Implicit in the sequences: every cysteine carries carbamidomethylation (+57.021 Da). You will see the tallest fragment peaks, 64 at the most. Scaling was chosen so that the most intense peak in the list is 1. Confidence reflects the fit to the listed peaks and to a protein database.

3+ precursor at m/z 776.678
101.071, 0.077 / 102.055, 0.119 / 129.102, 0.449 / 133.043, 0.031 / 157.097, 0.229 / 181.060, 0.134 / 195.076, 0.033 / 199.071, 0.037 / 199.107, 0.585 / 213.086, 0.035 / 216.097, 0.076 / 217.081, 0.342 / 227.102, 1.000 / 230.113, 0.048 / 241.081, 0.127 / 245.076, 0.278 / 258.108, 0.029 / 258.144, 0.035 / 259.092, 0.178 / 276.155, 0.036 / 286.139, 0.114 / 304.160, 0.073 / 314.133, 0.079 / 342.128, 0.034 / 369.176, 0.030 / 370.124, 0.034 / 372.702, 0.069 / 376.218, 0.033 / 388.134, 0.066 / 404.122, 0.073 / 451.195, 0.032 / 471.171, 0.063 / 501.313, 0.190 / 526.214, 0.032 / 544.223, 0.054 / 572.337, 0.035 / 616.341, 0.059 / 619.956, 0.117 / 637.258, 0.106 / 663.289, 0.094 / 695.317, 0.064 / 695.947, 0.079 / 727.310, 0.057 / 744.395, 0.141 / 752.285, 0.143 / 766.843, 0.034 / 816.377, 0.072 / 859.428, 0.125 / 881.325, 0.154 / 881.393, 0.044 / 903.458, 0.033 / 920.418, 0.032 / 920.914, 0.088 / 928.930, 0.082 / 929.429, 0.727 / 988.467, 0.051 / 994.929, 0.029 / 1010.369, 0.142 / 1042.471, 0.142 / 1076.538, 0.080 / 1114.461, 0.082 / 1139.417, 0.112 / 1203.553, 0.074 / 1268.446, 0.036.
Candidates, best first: {"DEPEPESAAAQSQEN(+0.98)QDTRPK": "very high"}
Modified residues: deamidation on N15; Chemical formula: C93H146N28O42; Calculated monoisotopic mass: 2327.0149 Da; Bonds covered: 10 of 20; Protein: Melanoma-associated antigen D2 (MAGED2, Q9UNF1); Position in protein: 151-171; Organism: Homo sapiens; Observed mass: 2327.012 Da
Annotated peaks:
imm. Q 101.071
imm. E 102.055
y1-H2O 129.102
a2 217.081
internal-SAA 230.113
b2 245.076
a3 314.133
b3 342.128
y6^2+ 372.702
b4 471.171
y4 501.313
y5 616.341
y19^3+ 695.317
y6 744.395
y15^2+ 816.377
y7 859.428
y17-H2O^2+ 920.418
y17-NH3^2+ 920.914
y17^2+ 929.429
y8 988.467
y19^2+ 1042.471
y10 1203.553

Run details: The sample was prepared from Homo sapiens. Recorded for this sample: method: strong cation exchange fractionation; extract: strong cation exchange peptide fraction; fraction: SCX fraction 2. Precursor fragmentation: HCD.